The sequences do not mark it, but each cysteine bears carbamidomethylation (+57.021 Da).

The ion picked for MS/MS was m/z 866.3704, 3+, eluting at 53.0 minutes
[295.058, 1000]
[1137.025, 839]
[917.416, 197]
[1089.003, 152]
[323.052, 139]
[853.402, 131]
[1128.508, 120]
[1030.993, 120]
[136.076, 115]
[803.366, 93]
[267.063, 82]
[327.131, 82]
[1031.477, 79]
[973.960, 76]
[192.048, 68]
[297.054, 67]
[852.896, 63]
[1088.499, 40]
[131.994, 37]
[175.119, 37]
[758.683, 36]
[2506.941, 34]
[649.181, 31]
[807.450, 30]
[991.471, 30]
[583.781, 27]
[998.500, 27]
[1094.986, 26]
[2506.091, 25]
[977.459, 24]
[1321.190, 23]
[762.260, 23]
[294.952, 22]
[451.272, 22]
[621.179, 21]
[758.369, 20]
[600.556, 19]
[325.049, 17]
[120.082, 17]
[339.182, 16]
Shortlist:
* YCPDNLEVYFEDEDRAELYR as its M+1 isotope [good]
Molecular formula: C114H162N28O40S
Bond coverage: 11 of 19
Species: Homo sapiens
Ion assignments: y1 175.12 | y3 451.27 | y6 807.45 | y9^2 583.78 | y12^2 803.37 | y13^2 852.90 | y14^2 917.42 | y15^2 973.96 | y16^2 1030.99 | y17^2 1088.50 | y18^2 1137.03 | y18-NH3^2 1128.51 | int PDN 327.13 | immonium F 120.08 | immonium Y 136.08 | y13^2 13C 853.40 | y17^2 13C 1089.00

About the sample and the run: Sample origin: Homo sapiens. Proteins were digested with trypsin. Frag. method: HCD.